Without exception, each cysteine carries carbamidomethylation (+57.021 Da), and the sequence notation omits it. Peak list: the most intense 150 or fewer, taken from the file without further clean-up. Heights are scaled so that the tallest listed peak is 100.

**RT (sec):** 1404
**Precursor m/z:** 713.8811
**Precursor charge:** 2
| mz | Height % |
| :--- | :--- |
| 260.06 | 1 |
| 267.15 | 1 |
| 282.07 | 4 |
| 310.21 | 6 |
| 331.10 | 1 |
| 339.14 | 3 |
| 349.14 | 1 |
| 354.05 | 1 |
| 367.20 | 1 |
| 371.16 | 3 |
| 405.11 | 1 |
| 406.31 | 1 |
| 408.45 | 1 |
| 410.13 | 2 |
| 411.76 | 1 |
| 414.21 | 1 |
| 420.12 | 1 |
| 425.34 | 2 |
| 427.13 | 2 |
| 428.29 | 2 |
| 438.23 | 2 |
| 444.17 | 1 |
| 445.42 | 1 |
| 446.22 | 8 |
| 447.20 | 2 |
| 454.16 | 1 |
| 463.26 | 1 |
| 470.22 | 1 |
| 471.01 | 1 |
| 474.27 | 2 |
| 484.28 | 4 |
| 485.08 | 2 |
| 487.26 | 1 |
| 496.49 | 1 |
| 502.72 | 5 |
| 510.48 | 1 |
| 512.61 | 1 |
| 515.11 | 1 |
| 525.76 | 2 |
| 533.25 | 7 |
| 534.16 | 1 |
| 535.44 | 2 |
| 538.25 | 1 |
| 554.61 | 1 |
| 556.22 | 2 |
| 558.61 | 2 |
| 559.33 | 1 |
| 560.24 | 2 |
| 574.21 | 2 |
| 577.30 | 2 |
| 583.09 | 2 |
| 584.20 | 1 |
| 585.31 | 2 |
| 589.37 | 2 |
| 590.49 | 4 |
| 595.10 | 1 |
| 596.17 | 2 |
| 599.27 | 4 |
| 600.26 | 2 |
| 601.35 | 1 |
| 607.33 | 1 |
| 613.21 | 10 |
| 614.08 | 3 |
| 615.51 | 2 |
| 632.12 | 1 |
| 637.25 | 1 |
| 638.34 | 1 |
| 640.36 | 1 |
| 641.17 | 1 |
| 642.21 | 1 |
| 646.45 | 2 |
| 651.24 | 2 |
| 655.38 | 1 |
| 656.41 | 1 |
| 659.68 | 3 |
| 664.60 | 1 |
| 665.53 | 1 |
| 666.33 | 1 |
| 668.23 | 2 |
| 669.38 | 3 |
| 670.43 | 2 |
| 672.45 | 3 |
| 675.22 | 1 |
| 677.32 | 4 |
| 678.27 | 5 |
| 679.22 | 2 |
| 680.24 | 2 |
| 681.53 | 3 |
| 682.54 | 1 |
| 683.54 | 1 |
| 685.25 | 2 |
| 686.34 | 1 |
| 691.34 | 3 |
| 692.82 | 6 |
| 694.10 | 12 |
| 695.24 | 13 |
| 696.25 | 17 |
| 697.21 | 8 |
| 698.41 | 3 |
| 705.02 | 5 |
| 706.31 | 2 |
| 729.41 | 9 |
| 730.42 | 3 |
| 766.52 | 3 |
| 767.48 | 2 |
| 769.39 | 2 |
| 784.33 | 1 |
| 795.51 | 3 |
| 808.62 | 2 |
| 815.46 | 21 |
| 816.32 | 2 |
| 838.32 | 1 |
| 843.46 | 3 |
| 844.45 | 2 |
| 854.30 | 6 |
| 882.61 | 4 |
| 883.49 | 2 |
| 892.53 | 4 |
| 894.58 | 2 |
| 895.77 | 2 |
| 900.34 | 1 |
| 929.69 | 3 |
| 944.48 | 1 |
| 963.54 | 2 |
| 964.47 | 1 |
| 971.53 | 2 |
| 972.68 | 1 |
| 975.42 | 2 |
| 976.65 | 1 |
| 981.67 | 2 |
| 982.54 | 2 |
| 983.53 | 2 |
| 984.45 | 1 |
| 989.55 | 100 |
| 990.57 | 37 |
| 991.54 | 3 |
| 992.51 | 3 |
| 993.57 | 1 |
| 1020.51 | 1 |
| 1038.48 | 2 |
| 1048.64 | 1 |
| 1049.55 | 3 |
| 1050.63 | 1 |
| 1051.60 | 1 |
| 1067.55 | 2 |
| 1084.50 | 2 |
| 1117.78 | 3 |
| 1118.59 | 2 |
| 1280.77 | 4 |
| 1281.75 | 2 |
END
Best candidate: (fo)-APLKPYPVSPSDK 0.40 / another sequence or form 0.60
What each peak is: 310.21 (b3) | 446.22 (y4) | 447.20 (y4 M+1) | 533.25 (y5) | 534.16 (y5 M+1) | 698.41 (b6) | 705.02 (precursor-H2O^2) | 729.41 (y7) | 730.42 (y7 M+1) | 795.51 (b7) | 892.53 (y8) | 971.53 (y9-H2O) | 972.68 (y9-H2O M+1) | 981.67 (b9) | 982.54 (b9 M+1) | 989.55 (y9) | 990.57 (y9 M+1) | 1280.77 (b12) | 1281.75 (b12 M+1)

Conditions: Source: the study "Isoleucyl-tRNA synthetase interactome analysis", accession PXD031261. Biological source: Homo sapiens. Conditions of this sample: strain: HEK293T; material: cells; extract: anti-Flag affinity purification eluate, in-gel tryptic digest. The protein sample was treated with trypsin for digestion. MS2 spectra: CID, acquired on Orbitrap Fusion Lumos. Fragment tolerance: 0.5 m/z.